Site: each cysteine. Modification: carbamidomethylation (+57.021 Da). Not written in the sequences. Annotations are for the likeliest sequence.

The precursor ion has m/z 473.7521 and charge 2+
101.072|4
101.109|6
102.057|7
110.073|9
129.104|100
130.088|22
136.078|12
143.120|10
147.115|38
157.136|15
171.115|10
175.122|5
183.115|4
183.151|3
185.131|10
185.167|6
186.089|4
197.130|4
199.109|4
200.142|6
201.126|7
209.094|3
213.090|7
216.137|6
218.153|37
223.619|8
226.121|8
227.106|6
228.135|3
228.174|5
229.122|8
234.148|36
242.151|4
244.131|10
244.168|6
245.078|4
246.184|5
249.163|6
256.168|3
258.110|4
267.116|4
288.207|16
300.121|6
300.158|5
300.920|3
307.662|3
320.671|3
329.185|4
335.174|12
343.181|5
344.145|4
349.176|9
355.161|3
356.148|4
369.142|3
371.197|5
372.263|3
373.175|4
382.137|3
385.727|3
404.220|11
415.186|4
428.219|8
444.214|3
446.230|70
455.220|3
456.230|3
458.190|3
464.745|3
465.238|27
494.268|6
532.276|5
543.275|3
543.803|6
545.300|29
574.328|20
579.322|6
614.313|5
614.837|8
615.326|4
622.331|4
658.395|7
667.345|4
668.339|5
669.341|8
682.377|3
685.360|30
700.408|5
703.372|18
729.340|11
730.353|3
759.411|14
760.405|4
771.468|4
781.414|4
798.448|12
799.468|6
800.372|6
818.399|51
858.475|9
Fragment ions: 101.109 = a1; 102.057 = Imm-E; 129.104 = y1-H2O; 130.088 = y1-NH3; 147.115 = y1; 200.142 = y2-H2O; 201.126 = y2-NH3; 216.137 = a2; 218.153 = y2; 226.121 = b2-H2O; 227.106 = b2-NH3; 228.135 = int. VAG; 244.131 = b2; 258.110 = int. AGE; 300.158 = int. EVA; 329.185 = y3-H2O; 343.181 = y7-H2O^2; 355.161 = b3-H2O; 356.148 = b3-NH3; 373.175 = b3; 404.220 = y4; 415.186 = int. DEVA; 455.220 = b4-NH3; 464.745 = prec-H2O^2; 465.238 = prec-NH3^2; 574.328 = y6; 685.360 = y7-H2O; 703.372 = y7; 818.399 = y8
Top candidate: KDEVAGEAK
Certainty: 0.99
Competing matches: none found
Chemical formula: C39H67N11O16
Theoretical neutral mass: 945.4767 Da
Mass error: +13.6 ppm
Intensity explained: 46%
Bond coverage: 6 of 8
Protein: CsbD family protein (RAK27_09160, A0AAW9JYW7)
Location: 12-20
Termini: one end was not made by the enzyme

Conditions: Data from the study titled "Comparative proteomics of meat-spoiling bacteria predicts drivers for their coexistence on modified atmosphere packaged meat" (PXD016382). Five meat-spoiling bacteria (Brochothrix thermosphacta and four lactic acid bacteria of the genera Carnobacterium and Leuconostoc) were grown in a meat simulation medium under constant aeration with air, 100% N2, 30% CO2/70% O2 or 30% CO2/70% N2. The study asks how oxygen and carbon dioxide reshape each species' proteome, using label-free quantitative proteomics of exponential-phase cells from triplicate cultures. Sample conditions: material: bacterial cells; medium: meat simulation medium; time: exponential growth phase. Enzyme used for proteolysis: trypsin. Spectra from Q Exactive HF-X, fragmentation method HCD.